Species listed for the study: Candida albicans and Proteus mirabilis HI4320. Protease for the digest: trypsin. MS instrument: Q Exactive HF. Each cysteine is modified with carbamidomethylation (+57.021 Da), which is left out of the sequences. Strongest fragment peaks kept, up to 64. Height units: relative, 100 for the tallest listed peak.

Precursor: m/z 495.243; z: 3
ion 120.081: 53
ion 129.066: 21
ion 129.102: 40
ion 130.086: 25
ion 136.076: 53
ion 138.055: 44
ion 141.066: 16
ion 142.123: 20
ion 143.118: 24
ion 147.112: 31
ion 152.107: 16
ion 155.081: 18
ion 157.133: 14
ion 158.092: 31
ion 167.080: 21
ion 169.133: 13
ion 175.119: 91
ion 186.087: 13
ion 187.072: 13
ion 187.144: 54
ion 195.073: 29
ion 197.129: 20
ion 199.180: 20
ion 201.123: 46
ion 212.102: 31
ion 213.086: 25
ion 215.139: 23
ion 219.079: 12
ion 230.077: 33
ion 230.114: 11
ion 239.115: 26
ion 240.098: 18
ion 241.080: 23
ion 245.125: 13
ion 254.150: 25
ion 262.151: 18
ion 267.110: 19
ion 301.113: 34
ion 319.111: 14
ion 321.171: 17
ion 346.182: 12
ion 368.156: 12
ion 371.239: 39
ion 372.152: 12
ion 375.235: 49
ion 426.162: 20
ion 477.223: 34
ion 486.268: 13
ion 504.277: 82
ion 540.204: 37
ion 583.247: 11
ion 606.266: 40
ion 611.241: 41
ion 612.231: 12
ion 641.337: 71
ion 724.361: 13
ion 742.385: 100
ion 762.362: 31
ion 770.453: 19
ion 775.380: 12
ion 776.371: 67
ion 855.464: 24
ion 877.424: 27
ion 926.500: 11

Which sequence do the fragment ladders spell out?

With m/z 495.243 and charge 3+, the precursor has a neutral mass of 1482.707 Da.

y ladder as read from the C-terminus, with water plus a proton (19.018) as the base:
y1 175.119: +156.101 = R
y2 262.151: +87.032 = S
y3 375.235: +113.084 = L/I
y4 504.277: +129.042 = E
y5 641.337: +137.060 = H
y6 742.385: +101.048 = T
y7 855.464: +113.079 = L/I
y8 926.500: +71.036 = A
Gap between the last y ion and the whole peptide (MH+): 557.21 = residues left unassigned

These steps get as far as [557.21 Da]ALTHELSR, leaving the gaps open. Leu and Ile weigh the same, so both are written L.

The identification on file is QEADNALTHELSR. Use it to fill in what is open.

557.21 = QEADN (calculated 557.208)
Whole peptide: calculated 1482.706 Da, measured 1482.707.

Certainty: confident, 99%
Peak annotations: 158.092 -> y1-17 | 175.119 -> y1 | 230.114 -> a2 | 240.098 -> b2-18 | 241.080 -> b2-17 | 245.125 -> y2-17 | 262.151 -> y2 | 301.113 -> int(ADN) | 321.171 -> y5^2+ | 368.156 -> int(THE) | 372.152 -> int(ADNA) | 375.235 -> y3 | 426.162 -> b4-18 | 486.268 -> y4-18 | 504.277 -> y4 | 540.204 -> b5-18 | 611.241 -> b6-18 | 612.231 -> b6-17 | 641.337 -> y5 | 742.385 -> y6 | 855.464 -> y7 | 926.500 -> y8
Probably co-isolated: LTGIEMGNR/2 at m/z 495.76, with 215.139 -> b2 | 346.182 -> y3 | 477.223 -> y4 | 606.266 -> y5 | 776.371 -> y7 | 877.424 -> y8